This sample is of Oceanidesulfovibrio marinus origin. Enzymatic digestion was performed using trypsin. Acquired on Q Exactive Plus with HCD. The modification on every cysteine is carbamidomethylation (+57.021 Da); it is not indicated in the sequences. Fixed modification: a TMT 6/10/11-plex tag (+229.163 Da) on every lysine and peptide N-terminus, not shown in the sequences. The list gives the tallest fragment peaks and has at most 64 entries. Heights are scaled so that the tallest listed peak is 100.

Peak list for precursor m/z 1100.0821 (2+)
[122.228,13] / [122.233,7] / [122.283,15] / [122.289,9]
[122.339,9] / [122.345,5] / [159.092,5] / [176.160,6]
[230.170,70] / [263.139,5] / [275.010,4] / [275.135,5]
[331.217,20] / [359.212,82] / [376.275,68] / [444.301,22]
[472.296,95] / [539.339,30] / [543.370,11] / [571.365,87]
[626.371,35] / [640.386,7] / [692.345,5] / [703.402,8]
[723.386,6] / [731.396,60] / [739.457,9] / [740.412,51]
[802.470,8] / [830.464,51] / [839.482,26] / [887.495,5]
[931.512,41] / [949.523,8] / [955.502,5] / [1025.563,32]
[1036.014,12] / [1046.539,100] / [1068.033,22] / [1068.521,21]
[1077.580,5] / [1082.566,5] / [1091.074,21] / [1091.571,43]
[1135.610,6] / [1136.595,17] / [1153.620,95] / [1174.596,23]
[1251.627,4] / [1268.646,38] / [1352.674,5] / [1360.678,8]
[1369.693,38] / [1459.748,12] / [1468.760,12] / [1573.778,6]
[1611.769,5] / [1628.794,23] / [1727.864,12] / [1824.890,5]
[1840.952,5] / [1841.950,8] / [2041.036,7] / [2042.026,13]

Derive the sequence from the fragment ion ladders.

The precursor at m/z 1100.0821, charge 2+, has a neutral mass of 2198.150 Da.

From a start of water plus a proton (19.018), the y ions read from the C-terminal end:
y1 376.275: +357.257 = K(+229.16)
y2 539.339: +163.064 = Y
y3 626.371: +87.032 = S
y4 740.412: +114.041 = N
y5 839.482: +99.070 = V
y6 1025.563: +186.081 = W
y7 1153.620: +128.057 = Q
y8 1268.646: +115.026 = a gap consistent with D
y9 1369.693: +101.047 = T
y10 1468.760: +99.067 = V
y11 1628.794: +160.034 = C(+57.02)
y12 1727.864: +99.070 = V
y13 1840.952: +113.088 = L/I
Going from the last y ion to the whole peptide (MH+): 358.20 = E with the terminal +229.16

b series, read from the N-terminus, starting from a proton (1.007):
b1 359.212: +358.205 = E with the terminal +229.16
b2 472.296: +113.084 = L/I
b3 571.365: +99.069 = V
b4 731.396: +160.031 = C(+57.02)
b5 830.464: +99.068 = V
b6 931.512: +101.048 = T
b7 1046.539: +115.027 = a gap consistent with D
b8 1174.596: +128.057 = Q
b9 1360.678: +186.082 = W
b10 1459.748: +99.070 = V
b11 1573.778: +114.030 = N
From: last b ion; to: whole peptide (MH+ - H2O); difference: 607.37 = a gap that this step does not resolve

Partial sequence: ELVCVT<gap 115.027>QWVNSYK. I and L are not distinguished.

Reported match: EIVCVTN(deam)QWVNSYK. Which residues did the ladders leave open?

Gap 115.027 -> N(deam) (115.027)
Its calculated mass is 2198.145 Da, and the precursor gives 2198.150.

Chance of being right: 99%
Identified fragments: 1046.539 is b7, 472.296 is b2, 1153.620 is y7, 571.365 is b3, 359.212 is b1, 230.170 is tag ion, 376.275 is y1, 731.396 is b4, 740.412 is y4, 830.464 is b5, 1091.571 is parent-NH3++, 931.512 is b6, 1268.646 is y8, 1369.693 is y9, 626.371 is y3, 1025.563 is y6, 539.339 is y2, 839.482 is y5, 1174.596 is b8, 1628.794 is y11, 444.301 is a2, 1091.074 is parent-H2O++, 331.217 is a1, 1136.595 is y7-NH3, 1727.864 is y12, 1468.760 is y10, 1459.748 is b10, 543.370 is a3, 703.402 is a4, 1360.678 is b9, 1841.950 is y13 13C, 802.470 is a5, 1135.610 is y7-H2O, 1573.778 is b11, 723.386 is y4-NH3, 1352.674 is y9-NH3, 1840.952 is y13, 1611.769 is y11-NH3, 159.092 is Imm-W, 1251.627 is y8-NH3